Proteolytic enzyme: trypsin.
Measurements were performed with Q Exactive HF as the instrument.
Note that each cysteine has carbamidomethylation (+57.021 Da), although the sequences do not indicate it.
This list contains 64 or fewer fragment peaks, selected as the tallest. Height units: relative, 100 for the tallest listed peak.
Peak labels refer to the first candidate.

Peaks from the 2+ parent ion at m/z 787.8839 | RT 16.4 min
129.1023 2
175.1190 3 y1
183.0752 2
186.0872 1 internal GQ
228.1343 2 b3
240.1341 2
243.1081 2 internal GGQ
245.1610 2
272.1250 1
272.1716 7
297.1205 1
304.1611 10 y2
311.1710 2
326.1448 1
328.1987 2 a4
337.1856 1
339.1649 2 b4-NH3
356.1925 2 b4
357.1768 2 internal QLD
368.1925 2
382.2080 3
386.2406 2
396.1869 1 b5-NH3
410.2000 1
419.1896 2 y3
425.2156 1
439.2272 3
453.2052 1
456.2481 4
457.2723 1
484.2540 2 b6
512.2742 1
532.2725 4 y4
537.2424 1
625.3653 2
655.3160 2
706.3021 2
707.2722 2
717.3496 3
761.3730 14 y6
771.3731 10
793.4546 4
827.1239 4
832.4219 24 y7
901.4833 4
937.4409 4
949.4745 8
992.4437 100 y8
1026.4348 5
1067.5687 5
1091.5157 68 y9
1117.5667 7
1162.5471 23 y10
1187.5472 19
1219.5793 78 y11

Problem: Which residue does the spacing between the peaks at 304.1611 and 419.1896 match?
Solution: The observed gap, 115.0285, agrees with the residue mass of aspartate (D), 115.0269.

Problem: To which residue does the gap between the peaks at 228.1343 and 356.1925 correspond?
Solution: The difference is 128.0582, which corresponds to glutamine (Q), residue mass 128.0586.

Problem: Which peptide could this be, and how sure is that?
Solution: LGGQGAVCATQLDER
Est. probability: 0.99
Also possible: -